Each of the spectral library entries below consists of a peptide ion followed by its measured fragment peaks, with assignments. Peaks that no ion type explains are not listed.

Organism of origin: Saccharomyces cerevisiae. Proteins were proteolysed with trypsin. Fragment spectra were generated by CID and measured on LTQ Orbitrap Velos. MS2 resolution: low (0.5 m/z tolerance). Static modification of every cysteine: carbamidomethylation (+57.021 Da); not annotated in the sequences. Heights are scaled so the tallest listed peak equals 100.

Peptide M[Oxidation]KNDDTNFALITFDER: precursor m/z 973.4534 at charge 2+
- 304.21 -> 26 y2+
- 419.29 -> 13 y3+
- 505.40 -> 17 b4+
- 602.38 -> 11 b5-H2O+
- 620.35 -> 14 b5+
- 667.41 -> 100 y5+
- 668.55 -> 13 y5+ 13C
- 763.47 -> 14 y6-NH3+
- 780.56 -> 65 y6+
- 781.56 -> 16 y6+ 13C
- 835.60 -> 10 b7+
- 893.72 -> 43 y7+
- 894.60 -> 10 y7+ 13C
- 1111.68 -> 9 y9+
- 1166.62 -> 16 b10+
- 1279.72 -> 26 b11+
- 1280.76 -> 10 b11+ 13C
- 1326.88 -> 30 y11+
- 1327.84 -> 9 y11+ 13C
- 1441.94 -> 11 y12+
- 1642.97 -> 18 b14+
- 1670.99 -> 21 y14+
- 1671.91 -> 11 y14+ 13C
Confidence: very high, 99%